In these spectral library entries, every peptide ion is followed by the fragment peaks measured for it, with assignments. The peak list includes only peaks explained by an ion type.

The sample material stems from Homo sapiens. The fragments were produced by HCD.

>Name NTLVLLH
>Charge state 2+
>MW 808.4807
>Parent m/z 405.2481
    Peak m/z      rel_int   assignment
      110.07           24       imm(H)
      156.08          100           y1
      185.17            6 LV-CO internal
      188.10           30           a2
      198.09            9       b2-H2O
      199.07            3       b2-NH3
      213.16           16  LV internal
      216.10           19           b2
      251.15            5       y2-H2O
      269.16           39           y2
      311.17            7       b3-H2O
      312.15            2       b3-NH3
      326.24           15 LVL internal
      329.18            4           b3
      382.25           29           y3
      396.24            6      p-H2O++
      481.31           42           y4
      523.32            4       b5-H2O
      594.40           23           y5
      695.45            2           y6
Estimated probability: 0.99